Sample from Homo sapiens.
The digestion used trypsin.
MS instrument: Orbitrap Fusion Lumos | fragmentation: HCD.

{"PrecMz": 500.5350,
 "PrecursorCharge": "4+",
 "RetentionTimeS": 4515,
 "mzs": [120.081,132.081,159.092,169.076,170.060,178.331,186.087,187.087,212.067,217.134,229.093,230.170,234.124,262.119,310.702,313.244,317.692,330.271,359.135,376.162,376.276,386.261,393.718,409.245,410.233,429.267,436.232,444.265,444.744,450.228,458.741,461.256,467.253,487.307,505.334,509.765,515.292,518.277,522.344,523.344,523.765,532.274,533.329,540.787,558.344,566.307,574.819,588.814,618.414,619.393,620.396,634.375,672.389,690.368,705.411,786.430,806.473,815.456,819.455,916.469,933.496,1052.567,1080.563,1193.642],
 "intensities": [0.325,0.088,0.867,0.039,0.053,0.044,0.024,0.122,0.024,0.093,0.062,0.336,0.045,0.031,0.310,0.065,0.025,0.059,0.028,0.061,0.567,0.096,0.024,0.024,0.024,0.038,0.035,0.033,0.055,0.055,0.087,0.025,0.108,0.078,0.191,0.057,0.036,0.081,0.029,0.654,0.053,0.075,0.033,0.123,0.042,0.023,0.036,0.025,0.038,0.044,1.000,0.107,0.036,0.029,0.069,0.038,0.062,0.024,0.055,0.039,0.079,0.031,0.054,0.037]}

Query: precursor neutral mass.
The value is 1998.111 Da, the product of (m/z − 1.00728) and 4.

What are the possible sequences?
FK[TMT6plex]EANNFLWPFK[TMT6plex] (99%)

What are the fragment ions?
imm(F)	120.081
imm(W)	159.092
internal AN	186.087
internal NN	229.093
cleaved tag	230.170
internal NF-CO	234.124
internal NF	262.119
y3++	310.702
b3++	317.692
internal NNF	376.162
y1+	376.276
b5++	410.233
b6-NH3++	458.741
b6++	467.253
internal K[TMT6plex]E	487.307
b2+	505.334
y2+	523.344
b7-NH3++	532.274
b7++	540.787
internal K[TMT6plex]EA	558.344
b8-NH3++	588.814
y3+	620.396
b3+	634.375
internal K[TMT6plex]EAN	672.389
b9++	690.368
b4+	705.411
y4+	806.473
b5+	819.455
b6-NH3+	916.469
b6+	933.496
a7+	1052.567
b7+	1080.563
b8+	1193.642

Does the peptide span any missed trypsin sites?
Total missed: 1 (after K2).

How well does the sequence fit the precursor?
Using the theoretical m/z of 500.5356, one obtains an error of -1.2 ppm.